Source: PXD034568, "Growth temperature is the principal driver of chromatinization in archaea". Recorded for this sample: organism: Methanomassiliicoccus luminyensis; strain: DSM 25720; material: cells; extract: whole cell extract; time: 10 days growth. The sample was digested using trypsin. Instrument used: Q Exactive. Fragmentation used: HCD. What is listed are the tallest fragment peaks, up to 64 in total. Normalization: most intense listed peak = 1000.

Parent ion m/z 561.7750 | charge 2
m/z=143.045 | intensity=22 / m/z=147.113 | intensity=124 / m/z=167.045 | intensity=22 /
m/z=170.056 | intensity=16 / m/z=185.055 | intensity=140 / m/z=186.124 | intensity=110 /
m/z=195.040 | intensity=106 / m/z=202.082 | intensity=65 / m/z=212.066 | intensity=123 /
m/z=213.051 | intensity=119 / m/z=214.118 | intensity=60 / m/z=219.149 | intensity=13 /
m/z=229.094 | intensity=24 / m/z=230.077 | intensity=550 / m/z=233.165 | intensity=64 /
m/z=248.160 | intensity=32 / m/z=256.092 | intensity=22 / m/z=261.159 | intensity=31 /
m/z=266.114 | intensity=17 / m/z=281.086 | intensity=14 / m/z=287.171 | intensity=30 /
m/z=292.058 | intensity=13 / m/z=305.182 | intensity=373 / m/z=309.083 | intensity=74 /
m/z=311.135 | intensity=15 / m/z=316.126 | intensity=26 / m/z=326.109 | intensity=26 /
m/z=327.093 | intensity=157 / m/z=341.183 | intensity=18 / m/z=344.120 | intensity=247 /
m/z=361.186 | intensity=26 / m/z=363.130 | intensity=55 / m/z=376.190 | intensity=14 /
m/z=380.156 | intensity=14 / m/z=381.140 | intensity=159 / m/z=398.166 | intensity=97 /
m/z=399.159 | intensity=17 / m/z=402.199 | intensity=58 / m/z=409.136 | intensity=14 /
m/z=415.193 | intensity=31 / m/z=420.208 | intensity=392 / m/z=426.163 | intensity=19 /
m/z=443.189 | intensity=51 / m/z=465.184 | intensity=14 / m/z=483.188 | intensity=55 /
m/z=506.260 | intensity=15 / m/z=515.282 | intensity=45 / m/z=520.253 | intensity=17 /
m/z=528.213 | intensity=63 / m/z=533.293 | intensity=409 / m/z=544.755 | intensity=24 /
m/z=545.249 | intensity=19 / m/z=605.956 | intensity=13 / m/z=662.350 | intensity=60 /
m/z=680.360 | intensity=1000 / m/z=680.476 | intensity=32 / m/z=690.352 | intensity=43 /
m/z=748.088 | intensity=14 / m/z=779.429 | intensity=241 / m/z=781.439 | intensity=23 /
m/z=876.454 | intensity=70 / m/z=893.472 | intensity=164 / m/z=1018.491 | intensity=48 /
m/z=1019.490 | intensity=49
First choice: DNNVFIDGTK [99%]
Molecular formula: C48H75N13O18
Calculated mass: 1121.5353 Da
Error: +0.1 ppm
Share of listed intensity explained: 77%
Bond coverage: 8 of 9
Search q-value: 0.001
Precursor neutral mass: 1121.535 Da
Assigned peaks:
y1: 147.113
y2: 248.160
y3: 305.182
y4: 420.208
y5: 533.293
y6: 680.360
y7: 779.429
y8: 893.472
b2: 230.077
b3: 344.120
b4: 443.189
y3-H2O: 287.171
y4-H2O: 402.199
y5-H2O: 515.282
y6-H2O: 662.350
b2-H2O: 212.066
b2-NH3: 213.051
b3-H2O: 326.109
b3-NH3: 327.093
b4-NH3: 426.163
a2: 202.082
a3: 316.126
a4: 415.193
internal NV-CO: 186.124
internal NV: 214.118
internal NN: 229.094
internal FI-CO: 233.165
internal FI: 261.159
internal NVF: 361.186